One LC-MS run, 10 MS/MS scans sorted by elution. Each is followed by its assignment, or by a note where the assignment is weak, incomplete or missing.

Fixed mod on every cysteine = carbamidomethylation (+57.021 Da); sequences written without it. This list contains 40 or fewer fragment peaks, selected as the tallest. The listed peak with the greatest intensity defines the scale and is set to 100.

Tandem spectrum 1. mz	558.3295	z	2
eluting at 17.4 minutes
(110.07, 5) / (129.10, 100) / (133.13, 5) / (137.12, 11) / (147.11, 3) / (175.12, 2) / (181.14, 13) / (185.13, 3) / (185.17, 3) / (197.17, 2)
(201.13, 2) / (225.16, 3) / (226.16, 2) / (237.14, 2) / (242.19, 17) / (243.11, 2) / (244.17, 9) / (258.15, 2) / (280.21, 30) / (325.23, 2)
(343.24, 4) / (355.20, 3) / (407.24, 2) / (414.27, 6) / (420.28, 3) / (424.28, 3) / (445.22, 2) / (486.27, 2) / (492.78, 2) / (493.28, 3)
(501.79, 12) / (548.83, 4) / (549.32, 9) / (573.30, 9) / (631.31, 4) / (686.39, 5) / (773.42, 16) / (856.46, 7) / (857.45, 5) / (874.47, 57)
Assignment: LKTSLSNQPK
Probability: 99%
Annotation:
(110.07, 5) = ? / (129.10, 100) = y1-H2O / (133.13, 5) = ? / (137.12, 11) = ? / (147.11, 3) = y1 / (175.12, 2) = ? / (181.14, 13) = ? / (185.13, 3) = ? / (185.17, 3) = ? / (197.17, 2) = ?
(201.13, 2) = internal-SL / (225.16, 3) = b2-NH3 / (226.16, 2) = y2-H2O / (237.14, 2) = ? / (242.19, 17) = b2 / (243.11, 2) = internal-NQ / (244.17, 9) = y2 / (258.15, 2) = ? / (280.21, 30) = ? / (325.23, 2) = b3-H2O
(343.24, 4) = b3 / (355.20, 3) = y3-NH3 / (407.24, 2) = ? / (414.27, 6) = ? / (420.28, 3) = ? / (424.28, 3) = ? / (445.22, 2) = ? / (486.27, 2) = y4 / (492.78, 2) = y9-H2O++ / (493.28, 3) = y9-NH3++
(501.79, 12) = y9++ / (548.83, 4) = ? / (549.32, 9) = precursor-H2O++ / (573.30, 9) = y5 / (631.31, 4) = ? / (686.39, 5) = y6 / (773.42, 16) = y7 / (856.46, 7) = y8-H2O / (857.45, 5) = y8-NH3 / (874.47, 57) = y8

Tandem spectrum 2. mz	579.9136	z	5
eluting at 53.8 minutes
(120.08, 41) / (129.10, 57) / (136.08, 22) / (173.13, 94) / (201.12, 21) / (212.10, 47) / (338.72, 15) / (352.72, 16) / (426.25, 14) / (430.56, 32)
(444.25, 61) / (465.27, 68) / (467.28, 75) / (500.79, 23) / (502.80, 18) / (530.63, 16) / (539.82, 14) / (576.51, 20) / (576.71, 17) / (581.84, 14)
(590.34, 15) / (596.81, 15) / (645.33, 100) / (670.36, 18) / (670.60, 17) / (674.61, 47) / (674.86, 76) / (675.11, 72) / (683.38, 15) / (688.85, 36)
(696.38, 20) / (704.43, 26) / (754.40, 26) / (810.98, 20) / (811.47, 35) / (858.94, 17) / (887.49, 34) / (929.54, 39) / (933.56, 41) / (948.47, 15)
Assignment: SLLRPHFLNTPDKSPGDRLTEICTK
Probability: 90%
Annotation:
(120.08, 41) = immonium F / (129.10, 57) = y1-H2O / (136.08, 22) = ? / (173.13, 94) = a2 / (201.12, 21) = b2 / (212.10, 47) = ? / (338.72, 15) = ? / (352.72, 16) = b6++ / (426.25, 14) = b7++ / (430.56, 32) = y11+++
(444.25, 61) = ? / (465.27, 68) = ? / (467.28, 75) = ? / (500.79, 23) = ? / (502.80, 18) = ? / (530.63, 16) = ? / (539.82, 14) = b9++ / (576.51, 20) = precursor-NH3^5 / (576.71, 17) = precursor-NH3^5 isotope / (581.84, 14) = ?
(590.34, 15) = b10++ / (596.81, 15) = y10++ / (645.33, 100) = y11++ / (670.36, 18) = ? / (670.60, 17) = ? / (674.61, 47) = ? / (674.86, 76) = ? / (675.11, 72) = ? / (683.38, 15) = ? / (688.85, 36) = y12++
(696.38, 20) = b12++ / (704.43, 26) = b6 / (754.40, 26) = ? / (810.98, 20) = ? / (811.47, 35) = ? / (858.94, 17) = y15++ / (887.49, 34) = ? / (929.54, 39) = ? / (933.56, 41) = ? / (948.47, 15) = ?

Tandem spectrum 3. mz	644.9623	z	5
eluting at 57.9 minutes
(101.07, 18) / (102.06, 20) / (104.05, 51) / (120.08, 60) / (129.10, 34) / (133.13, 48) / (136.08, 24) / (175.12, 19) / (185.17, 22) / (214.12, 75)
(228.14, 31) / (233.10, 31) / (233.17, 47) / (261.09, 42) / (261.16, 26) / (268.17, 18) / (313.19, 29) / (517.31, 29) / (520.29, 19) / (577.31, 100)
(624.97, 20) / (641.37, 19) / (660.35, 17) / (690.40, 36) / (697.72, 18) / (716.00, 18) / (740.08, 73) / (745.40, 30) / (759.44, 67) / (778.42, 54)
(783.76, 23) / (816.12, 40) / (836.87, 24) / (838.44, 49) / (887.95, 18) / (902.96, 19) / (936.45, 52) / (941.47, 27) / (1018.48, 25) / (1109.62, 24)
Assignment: FLLNKKPHVVTVAGENRDAQMLIEDVKR
Probability: 60%
Annotation:
(101.07, 18) = immonium Q / (102.06, 20) = immonium E / (104.05, 51) = immonium M / (120.08, 60) = immonium F / (129.10, 34) = ? / (133.13, 48) = ? / (136.08, 24) = ? / (175.12, 19) = y1 / (185.17, 22) = ? / (214.12, 75) = ?
(228.14, 31) = internal-VAG / (233.10, 31) = ? / (233.17, 47) = a2 / (261.09, 42) = ? / (261.16, 26) = b2 / (268.17, 18) = ? / (313.19, 29) = ? / (517.31, 29) = y4 / (520.29, 19) = ? / (577.31, 100) = ?
(624.97, 20) = ? / (641.37, 19) = precursor-H2O^5 / (660.35, 17) = ? / (690.40, 36) = ? / (697.72, 18) = ? / (716.00, 18) = ? / (740.08, 73) = b20+++ / (745.40, 30) = ? / (759.44, 67) = y6 / (778.42, 54) = ?
(783.76, 23) = b21+++ / (816.12, 40) = ? / (836.87, 24) = ? / (838.44, 49) = ? / (887.95, 18) = ? / (902.96, 19) = ? / (936.45, 52) = ? / (941.47, 27) = ? / (1018.48, 25) = ? / (1109.62, 24) = b20++

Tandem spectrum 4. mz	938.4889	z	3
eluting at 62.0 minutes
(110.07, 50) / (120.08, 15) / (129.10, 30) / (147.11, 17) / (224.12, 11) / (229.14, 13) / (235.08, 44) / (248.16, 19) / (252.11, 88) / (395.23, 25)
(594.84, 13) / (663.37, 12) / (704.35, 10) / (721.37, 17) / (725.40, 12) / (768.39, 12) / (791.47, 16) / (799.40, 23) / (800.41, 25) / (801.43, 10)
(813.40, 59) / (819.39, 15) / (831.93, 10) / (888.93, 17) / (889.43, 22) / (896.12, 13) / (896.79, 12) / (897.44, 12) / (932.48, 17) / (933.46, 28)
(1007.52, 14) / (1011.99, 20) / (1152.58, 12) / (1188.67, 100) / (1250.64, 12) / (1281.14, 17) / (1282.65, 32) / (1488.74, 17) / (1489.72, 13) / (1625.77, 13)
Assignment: KGTGKEQAPLEMSMHPAASAPLSVFTK
Probability: 90%
Annotation:
(110.07, 50) = immonium H / (120.08, 15) = immonium F / (129.10, 30) = y1-H2O / (147.11, 17) = y1 / (224.12, 11) = ? / (229.14, 13) = ? / (235.08, 44) = ? / (248.16, 19) = y2 / (252.11, 88) = ? / (395.23, 25) = y3
(594.84, 13) = y12++ / (663.37, 12) = y13++ / (704.35, 10) = ? / (721.37, 17) = ? / (725.40, 12) = ? / (768.39, 12) = ? / (791.47, 16) = y7 / (799.40, 23) = ? / (800.41, 25) = ? / (801.43, 10) = ?
(813.40, 59) = b15++ / (819.39, 15) = ? / (831.93, 10) = ? / (888.93, 17) = b17-NH3++ / (889.43, 22) = b17-NH3++ isotope / (896.12, 13) = ? / (896.79, 12) = ? / (897.44, 12) = b17++ / (932.48, 17) = precursor-H2O+++ / (933.46, 28) = ?
(1007.52, 14) = y19++ / (1011.99, 20) = b20++ / (1152.58, 12) = ? / (1188.67, 100) = y12 / (1250.64, 12) = ? / (1281.14, 17) = ? / (1282.65, 32) = ? / (1488.74, 17) = b14 / (1489.72, 13) = ? / (1625.77, 13) = b15

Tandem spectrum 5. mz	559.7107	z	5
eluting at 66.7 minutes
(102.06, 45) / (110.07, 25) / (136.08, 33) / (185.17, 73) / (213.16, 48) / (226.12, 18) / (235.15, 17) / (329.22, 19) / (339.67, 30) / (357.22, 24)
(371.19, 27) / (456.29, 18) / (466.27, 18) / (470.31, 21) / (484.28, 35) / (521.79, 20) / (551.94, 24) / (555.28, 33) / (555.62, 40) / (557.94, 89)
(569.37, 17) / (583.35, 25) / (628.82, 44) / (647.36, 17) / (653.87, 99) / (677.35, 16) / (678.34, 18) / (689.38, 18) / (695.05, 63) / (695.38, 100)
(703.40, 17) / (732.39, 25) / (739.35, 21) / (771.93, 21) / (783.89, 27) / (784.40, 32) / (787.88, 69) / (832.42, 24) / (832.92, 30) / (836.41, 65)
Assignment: QLELVEPSGWIHVPLTDNHKKPTR
Probability: 90%
Annotation:
(102.06, 45) = immonium E / (110.07, 25) = immonium H / (136.08, 33) = ? / (185.17, 73) = ? / (213.16, 48) = ? / (226.12, 18) = ? / (235.15, 17) = ? / (329.22, 19) = ? / (339.67, 30) = ? / (357.22, 24) = ?
(371.19, 27) = b3 / (456.29, 18) = a4 / (466.27, 18) = b4-H2O / (470.31, 21) = ? / (484.28, 35) = b4 / (521.79, 20) = ? / (551.94, 24) = ? / (555.28, 33) = ? / (555.62, 40) = ? / (557.94, 89) = ?
(569.37, 17) = ? / (583.35, 25) = b5 / (628.82, 44) = ? / (647.36, 17) = ? / (653.87, 99) = y11++ / (677.35, 16) = ? / (678.34, 18) = internal-PSGWIH / (689.38, 18) = ? / (695.05, 63) = y18+++ / (695.38, 100) = y18+++ isotope
(703.40, 17) = y12++ / (732.39, 25) = ? / (739.35, 21) = ? / (771.93, 21) = y13++ / (783.89, 27) = ? / (784.40, 32) = ? / (787.88, 69) = ? / (832.42, 24) = ? / (832.92, 30) = ? / (836.41, 65) = ?

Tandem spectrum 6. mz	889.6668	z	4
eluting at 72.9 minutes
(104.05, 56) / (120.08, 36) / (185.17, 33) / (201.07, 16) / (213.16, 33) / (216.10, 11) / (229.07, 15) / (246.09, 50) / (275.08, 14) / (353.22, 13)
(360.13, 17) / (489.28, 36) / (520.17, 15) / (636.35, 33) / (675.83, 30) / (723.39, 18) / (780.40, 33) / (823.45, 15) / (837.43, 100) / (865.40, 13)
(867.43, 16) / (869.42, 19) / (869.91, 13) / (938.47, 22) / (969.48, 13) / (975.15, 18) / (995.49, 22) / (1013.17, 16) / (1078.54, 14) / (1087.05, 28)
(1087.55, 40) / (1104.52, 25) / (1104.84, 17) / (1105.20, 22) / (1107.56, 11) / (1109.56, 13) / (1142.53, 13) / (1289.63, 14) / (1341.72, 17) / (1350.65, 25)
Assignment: MNNCLSQMEQFPVKVHDFPSGNGTGGSFSLNR
Probability: 90%
Annotation:
(104.05, 56) = immonium M / (120.08, 36) = immonium F / (185.17, 33) = ? / (201.07, 16) = ? / (213.16, 33) = ? / (216.10, 11) = internal-SQ / (229.07, 15) = b2-NH3 / (246.09, 50) = b2 / (275.08, 14) = internal-NC / (353.22, 13) = ?
(360.13, 17) = b3 / (489.28, 36) = y4 / (520.17, 15) = b4 / (636.35, 33) = y5 / (675.83, 30) = y14++ / (723.39, 18) = y6 / (780.40, 33) = y7 / (823.45, 15) = ? / (837.43, 100) = y8 / (865.40, 13) = ?
(867.43, 16) = ? / (869.42, 19) = ? / (869.91, 13) = ? / (938.47, 22) = y9 / (969.48, 13) = ? / (975.15, 18) = ? / (995.49, 22) = y10 / (1013.17, 16) = ? / (1078.54, 14) = y21-NH3++ / (1087.05, 28) = y21++
(1087.55, 40) = y21++ isotope / (1104.52, 25) = ? / (1104.84, 17) = ? / (1105.20, 22) = ? / (1107.56, 11) = ? / (1109.56, 13) = ? / (1142.53, 13) = ? / (1289.63, 14) = ? / (1341.72, 17) = ? / (1350.65, 25) = y14

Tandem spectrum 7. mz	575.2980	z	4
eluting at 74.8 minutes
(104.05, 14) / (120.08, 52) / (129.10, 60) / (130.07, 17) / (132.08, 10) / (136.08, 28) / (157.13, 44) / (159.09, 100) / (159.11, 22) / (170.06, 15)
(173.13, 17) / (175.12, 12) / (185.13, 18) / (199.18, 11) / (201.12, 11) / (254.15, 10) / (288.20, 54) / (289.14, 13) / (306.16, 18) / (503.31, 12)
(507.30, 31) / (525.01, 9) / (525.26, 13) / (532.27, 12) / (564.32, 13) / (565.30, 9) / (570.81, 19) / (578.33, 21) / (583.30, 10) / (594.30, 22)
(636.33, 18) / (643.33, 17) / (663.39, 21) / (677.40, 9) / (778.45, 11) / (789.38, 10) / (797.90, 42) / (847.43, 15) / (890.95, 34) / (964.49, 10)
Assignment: ALWFSVSNDLKYDAERDLR
Probability: 90%
Annotation:
(104.05, 14) = ? / (120.08, 52) = immonium F / (129.10, 60) = ? / (130.07, 17) = ? / (132.08, 10) = ? / (136.08, 28) = immonium Y / (157.13, 44) = a2 / (159.09, 100) = immonium W / (159.11, 22) = ? / (170.06, 15) = ?
(173.13, 17) = ? / (175.12, 12) = y1 / (185.13, 18) = b2 / (199.18, 11) = ? / (201.12, 11) = ? / (254.15, 10) = ? / (288.20, 54) = y2 / (289.14, 13) = ? / (306.16, 18) = ? / (503.31, 12) = ?
(507.30, 31) = ? / (525.01, 9) = ? / (525.26, 13) = ? / (532.27, 12) = y13+++ / (564.32, 13) = ? / (565.30, 9) = y14+++ / (570.81, 19) = ? / (578.33, 21) = ? / (583.30, 10) = y9++ / (594.30, 22) = y15+++
(636.33, 18) = ? / (643.33, 17) = y16+++ / (663.39, 21) = ? / (677.40, 9) = ? / (778.45, 11) = ? / (789.38, 10) = y13-NH3++ / (797.90, 42) = y13++ / (847.43, 15) = y14++ / (890.95, 34) = y15++ / (964.49, 10) = y16++

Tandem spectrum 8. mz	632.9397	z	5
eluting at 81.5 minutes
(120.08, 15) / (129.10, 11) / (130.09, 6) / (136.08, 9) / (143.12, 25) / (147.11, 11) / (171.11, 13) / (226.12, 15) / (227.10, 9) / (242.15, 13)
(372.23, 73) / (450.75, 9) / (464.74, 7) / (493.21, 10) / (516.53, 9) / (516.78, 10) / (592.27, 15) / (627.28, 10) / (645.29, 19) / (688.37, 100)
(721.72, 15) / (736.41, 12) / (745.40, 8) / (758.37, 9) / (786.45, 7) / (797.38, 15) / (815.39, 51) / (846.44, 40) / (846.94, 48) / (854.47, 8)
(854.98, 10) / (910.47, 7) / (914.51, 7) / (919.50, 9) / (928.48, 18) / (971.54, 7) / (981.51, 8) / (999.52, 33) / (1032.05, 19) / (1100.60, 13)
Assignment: ETREELGLAVPEEHVWGLLRPVYDPQK
Probability: 90%
Annotation:
(120.08, 15) = ? / (129.10, 11) = y1-H2O / (130.09, 6) = y1-NH3 / (136.08, 9) = immonium Y / (143.12, 25) = internal-LG-CO / (147.11, 11) = y1 / (171.11, 13) = internal-LG / (226.12, 15) = internal-PQ / (227.10, 9) = internal-PE / (242.15, 13) = internal-GLA
(372.23, 73) = y3 / (450.75, 9) = ? / (464.74, 7) = b8++ / (493.21, 10) = internal-PEEH / (516.53, 9) = ? / (516.78, 10) = ? / (592.27, 15) = internal-PEEHV / (627.28, 10) = b5-H2O / (645.29, 19) = b5 / (688.37, 100) = y17+++
(721.72, 15) = ? / (736.41, 12) = y12++ / (745.40, 8) = ? / (758.37, 9) = b6 / (786.45, 7) = ? / (797.38, 15) = b7-H2O / (815.39, 51) = b7 / (846.44, 40) = y7 / (846.94, 48) = ? / (854.47, 8) = y14++
(854.98, 10) = y14++ isotope / (910.47, 7) = b8-H2O / (914.51, 7) = ? / (919.50, 9) = ? / (928.48, 18) = b8 / (971.54, 7) = ? / (981.51, 8) = b9-H2O / (999.52, 33) = b9 / (1032.05, 19) = y17++ / (1100.60, 13) = ?

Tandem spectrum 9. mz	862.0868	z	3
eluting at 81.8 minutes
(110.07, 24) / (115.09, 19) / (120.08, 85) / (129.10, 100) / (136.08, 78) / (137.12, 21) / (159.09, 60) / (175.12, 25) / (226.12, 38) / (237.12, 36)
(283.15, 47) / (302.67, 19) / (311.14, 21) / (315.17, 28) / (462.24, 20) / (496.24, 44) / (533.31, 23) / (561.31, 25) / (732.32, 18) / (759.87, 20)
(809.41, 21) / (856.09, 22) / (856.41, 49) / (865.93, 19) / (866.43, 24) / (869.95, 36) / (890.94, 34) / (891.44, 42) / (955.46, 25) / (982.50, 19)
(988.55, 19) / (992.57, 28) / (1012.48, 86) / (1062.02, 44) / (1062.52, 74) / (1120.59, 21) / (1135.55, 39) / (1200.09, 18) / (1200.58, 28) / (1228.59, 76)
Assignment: KGEFVNEYVGELIDEEECRLR
Probability: 99%
Annotation:
(110.07, 24) = ? / (115.09, 19) = ? / (120.08, 85) = immonium F / (129.10, 100) = ? / (136.08, 78) = immonium Y / (137.12, 21) = ? / (159.09, 60) = ? / (175.12, 25) = y1 / (226.12, 38) = ? / (237.12, 36) = ?
(283.15, 47) = ? / (302.67, 19) = y4++ / (311.14, 21) = ? / (315.17, 28) = b3 / (462.24, 20) = b4 / (496.24, 44) = y7++ / (533.31, 23) = a5 / (561.31, 25) = b5 / (732.32, 18) = ? / (759.87, 20) = y12++
(809.41, 21) = y13++ / (856.09, 22) = precursor-H2O+++ / (856.41, 49) = precursor-NH3+++ / (865.93, 19) = ? / (866.43, 24) = ? / (869.95, 36) = ? / (890.94, 34) = y14++ / (891.44, 42) = y14++ isotope / (955.46, 25) = y15++ / (982.50, 19) = ?
(988.55, 19) = ? / (992.57, 28) = ? / (1012.48, 86) = y16++ / (1062.02, 44) = y17++ / (1062.52, 74) = y17++ isotope / (1120.59, 21) = ? / (1135.55, 39) = y18++ / (1200.09, 18) = ? / (1200.58, 28) = ? / (1228.59, 76) = y20++

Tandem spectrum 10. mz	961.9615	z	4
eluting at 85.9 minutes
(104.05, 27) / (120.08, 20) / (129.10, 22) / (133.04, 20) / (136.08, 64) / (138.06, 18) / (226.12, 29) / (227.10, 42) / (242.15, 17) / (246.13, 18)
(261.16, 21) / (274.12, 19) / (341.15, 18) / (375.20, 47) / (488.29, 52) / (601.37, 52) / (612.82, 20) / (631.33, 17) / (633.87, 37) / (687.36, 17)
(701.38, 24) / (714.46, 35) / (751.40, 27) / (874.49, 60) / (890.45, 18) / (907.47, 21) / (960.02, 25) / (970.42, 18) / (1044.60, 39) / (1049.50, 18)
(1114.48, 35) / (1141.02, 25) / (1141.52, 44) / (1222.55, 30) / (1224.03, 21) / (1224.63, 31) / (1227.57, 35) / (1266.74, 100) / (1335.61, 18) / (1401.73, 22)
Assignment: IIHGSESMDSGISLDNSYKMDYPEMGLCIIINNK
Probability: 90%
Annotation:
(104.05, 27) = immonium M / (120.08, 20) = ? / (129.10, 22) = y1-H2O / (133.04, 20) = immonium C(cam) / (136.08, 64) = immonium Y / (138.06, 18) = ? / (226.12, 29) = ? / (227.10, 42) = internal-PE / (242.15, 17) = ? / (246.13, 18) = internal-LC-CO
(261.16, 21) = y2 / (274.12, 19) = internal-LC / (341.15, 18) = ? / (375.20, 47) = y3 / (488.29, 52) = y4 / (601.37, 52) = y5 / (612.82, 20) = ? / (631.33, 17) = ? / (633.87, 37) = ? / (687.36, 17) = ?
(701.38, 24) = y12++ / (714.46, 35) = y6 / (751.40, 27) = ? / (874.49, 60) = y7 / (890.45, 18) = ? / (907.47, 21) = ? / (960.02, 25) = ? / (970.42, 18) = ? / (1044.60, 39) = y9 / (1049.50, 18) = ?
(1114.48, 35) = b11 / (1141.02, 25) = b21++ / (1141.52, 44) = b21++ isotope / (1222.55, 30) = b22++ / (1224.03, 21) = ? / (1224.63, 31) = ? / (1227.57, 35) = b12 / (1266.74, 100) = ? / (1335.61, 18) = b24++ / (1401.73, 22) = y12

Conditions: The sample under study is from Homo sapiens. Recorded for this sample: extract: whole proteome; method: triplex SILAC (light/medium/heavy), basic reversed-phase fractionation, Q Exactive; silac mix: light DMSO, medium lenalidomide 1 uM, heavy lenalidomide 10 uM; fraction: 20. The digesting enzyme was trypsin. Ions fragmented via HCD.